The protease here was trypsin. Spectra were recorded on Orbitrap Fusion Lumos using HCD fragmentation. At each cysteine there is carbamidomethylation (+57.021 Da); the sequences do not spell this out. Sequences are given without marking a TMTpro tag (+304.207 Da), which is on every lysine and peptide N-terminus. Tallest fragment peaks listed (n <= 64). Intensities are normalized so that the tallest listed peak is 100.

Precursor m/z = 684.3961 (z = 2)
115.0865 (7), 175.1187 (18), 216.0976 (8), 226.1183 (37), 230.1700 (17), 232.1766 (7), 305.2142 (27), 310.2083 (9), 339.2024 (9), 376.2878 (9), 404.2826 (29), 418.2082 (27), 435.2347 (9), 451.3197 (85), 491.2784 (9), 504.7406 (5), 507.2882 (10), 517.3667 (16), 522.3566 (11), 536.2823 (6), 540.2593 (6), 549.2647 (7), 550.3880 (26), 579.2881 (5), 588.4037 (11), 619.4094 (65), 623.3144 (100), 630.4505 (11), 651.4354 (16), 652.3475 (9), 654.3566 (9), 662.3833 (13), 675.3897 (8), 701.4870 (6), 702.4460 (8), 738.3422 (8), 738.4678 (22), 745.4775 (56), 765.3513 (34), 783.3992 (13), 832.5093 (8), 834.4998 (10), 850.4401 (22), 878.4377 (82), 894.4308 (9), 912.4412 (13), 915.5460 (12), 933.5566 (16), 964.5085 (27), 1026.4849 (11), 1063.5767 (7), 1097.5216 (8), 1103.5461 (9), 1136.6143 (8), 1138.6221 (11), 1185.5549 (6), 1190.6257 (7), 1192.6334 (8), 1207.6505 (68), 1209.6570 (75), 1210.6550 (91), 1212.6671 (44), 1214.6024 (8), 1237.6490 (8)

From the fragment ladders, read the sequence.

The 2+ precursor at m/z 684.3961 corresponds to a neutral mass of 1366.778 Da.

The y series goes from the C-terminus, and its starting value is water plus a proton (19.018):
y1 175.1187: +156.1009 = R
y3 435.2347: +260.1160 = a gap, perhaps L/I + M(+15.99), or P + Y
y4 536.2823: +101.0476 = T
y5 623.3144: +87.0321 = S
y6 738.3422: +115.0278 = D
y8 964.5085: +226.1663 = a gap consistent with L/I + L/I
Subtract the last y ion from the whole peptide (MH+): 403.28 = V with the terminal +304.21

b ions read from the N-terminal end; the starting point is a proton (1.007):
b1 404.2826: +403.2753 = V with the terminal +304.21
b2 517.3667: +113.0841 = L/I
b3 630.4505: +113.0838 = L/I
b4 745.4775: +115.0270 = D
b5 832.5093: +87.0318 = S
b6 933.5566: +101.0473 = T
From the final b ion to the whole peptide (MH+ minus water): 416.22 = a stretch that the mass alone does not identify

Combined: VLLDST[260.1160 Da]R. These steps give only the mass of each gap. Read L as L or I.

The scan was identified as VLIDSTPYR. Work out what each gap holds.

260.1160 Da is PY, whose residues add up to 260.116.
Total: 1366.778 Da calculated, 1366.778 Da from the precursor.

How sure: firm
Fragment matches: 175.1187 -> y_1, 305.2142 -> cleaved tag, 376.2878 -> a_1, 404.2826 -> b_1, 418.2082 -> y_3-NH3, 435.2347 -> y_3, 517.3667 -> b_2, 536.2823 -> y_4, 623.3144 -> y_5, 630.4505 -> b_3, 675.3897 -> p-H2O^2, 738.3422 -> y_6, 745.4775 -> b_4, 832.5093 -> b_5, 915.5460 -> b_6-H2O, 933.5566 -> b_6, 964.5085 -> y_8